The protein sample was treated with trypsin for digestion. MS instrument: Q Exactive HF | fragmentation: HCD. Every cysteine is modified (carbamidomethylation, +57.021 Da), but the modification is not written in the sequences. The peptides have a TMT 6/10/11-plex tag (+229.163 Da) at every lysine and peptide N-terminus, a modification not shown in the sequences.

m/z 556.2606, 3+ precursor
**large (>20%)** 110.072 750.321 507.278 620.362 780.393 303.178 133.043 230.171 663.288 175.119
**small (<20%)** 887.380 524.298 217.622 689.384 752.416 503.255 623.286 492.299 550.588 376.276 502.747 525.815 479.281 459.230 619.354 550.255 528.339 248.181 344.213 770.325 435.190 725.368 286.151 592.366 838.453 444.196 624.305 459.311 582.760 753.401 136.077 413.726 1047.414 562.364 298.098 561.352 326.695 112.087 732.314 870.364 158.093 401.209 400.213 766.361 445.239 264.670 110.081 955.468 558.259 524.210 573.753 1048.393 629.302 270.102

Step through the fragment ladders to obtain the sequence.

The neutral mass is 1665.760 Da for the 3+ precursor at m/z 556.2606.

y series, read from the C-terminus, beginning at water plus a proton (19.018):
y1 175.119: +156.101 = R
y2 303.178: +128.059 = Q
y4 503.255: +200.077 = a gap consistent with A + E
y5 663.288: +160.033 = C(+57.02)
y6 750.321: +87.033 = S
y7 887.380: +137.059 = H
y8 1047.414: +160.034 = C(+57.02)
Last y -> MH+ (whole peptide): 619.35 = an unread stretch

b ladder (N-terminus first), start = proton (1.007):
b 344.213: +343.206 = perhaps N, or G + G, after taking off the terminal +229.16
b 507.278: +163.065 = Y
b 620.362: +113.084 = L/I
b 780.393: +160.031 = C(+57.02)

Reading, N- to C-terminus: <gap 343.206>YLCHSC<gap 200.077>QR (unresolved stretches are given as masses). I and L are not distinguished.

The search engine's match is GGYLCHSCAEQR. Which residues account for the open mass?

The gap of 343.206 is (+229.16)-GG, calculated 343.206.
The gap of 200.077 is AE, calculated 200.080.
The peptide's calculated mass is 1665.755 Da.

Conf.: firm, 99%
Assignments: 110.072 imm(H), 112.087 imm(R-17), 133.043 imm(C(cam)), 136.077 imm(Y), 158.093 y1-17, 175.119 y1, 230.171 cleaved tag, 270.102 internal CH-28, 286.151 y2-17, 298.098 internal CH, 303.178 y2, 344.213 b2, 435.190 y7-18^2, 444.196 y7^2, 459.230 b6^2, 479.281 a3, 502.747 b7^2, 503.255 y4, 507.278 b3, 524.210 y8^2, 550.255 parent-18^3, 550.588 parent-17^3, 573.753 b8-18^2, 582.760 b8^2, 592.366 a4, 620.362 b4, 663.288 y5, 732.314 y6-18, 750.321 y6, 780.393 b5, 887.380 y7, 1047.414 y8